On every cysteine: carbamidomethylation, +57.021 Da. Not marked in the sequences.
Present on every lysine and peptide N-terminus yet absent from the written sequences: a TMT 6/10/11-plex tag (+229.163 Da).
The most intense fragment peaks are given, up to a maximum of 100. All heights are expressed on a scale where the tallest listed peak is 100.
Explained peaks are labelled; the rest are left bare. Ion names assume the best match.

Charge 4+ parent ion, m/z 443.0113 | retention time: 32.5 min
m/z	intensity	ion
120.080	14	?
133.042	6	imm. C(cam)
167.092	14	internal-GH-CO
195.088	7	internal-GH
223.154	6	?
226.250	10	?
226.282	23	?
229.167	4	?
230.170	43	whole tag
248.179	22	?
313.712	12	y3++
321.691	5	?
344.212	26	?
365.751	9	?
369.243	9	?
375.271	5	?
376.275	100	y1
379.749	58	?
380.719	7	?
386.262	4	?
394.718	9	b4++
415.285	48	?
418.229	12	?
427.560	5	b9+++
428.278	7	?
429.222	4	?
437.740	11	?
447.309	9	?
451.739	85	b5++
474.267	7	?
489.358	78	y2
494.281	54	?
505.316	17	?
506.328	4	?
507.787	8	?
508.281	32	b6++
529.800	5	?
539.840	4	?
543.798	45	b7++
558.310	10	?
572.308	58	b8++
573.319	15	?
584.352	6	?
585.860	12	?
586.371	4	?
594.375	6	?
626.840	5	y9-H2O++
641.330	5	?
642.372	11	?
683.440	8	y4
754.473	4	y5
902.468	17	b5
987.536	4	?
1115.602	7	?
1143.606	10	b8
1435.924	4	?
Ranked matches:
  RLCENIAGHLK, 99%
Formula: C71[13C]8H135N21[15N]2O20S
Cleavages seen: 7 of 10
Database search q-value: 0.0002
Measured neutral mass: 1768.016 Da
Stretches of unproven order: R1-E4

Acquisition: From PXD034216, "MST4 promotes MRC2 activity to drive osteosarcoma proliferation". The biological source of the sample is Homo sapiens. Recorded for this sample: strain: SaOS-2; material: osteosarcoma cells; tmt mix: MST4 overexpression and empty vector control, three replicates each. For digestion, trypsin was used. The measurements used Orbitrap Fusion as the mass spectrometer and HCD for fragmentation.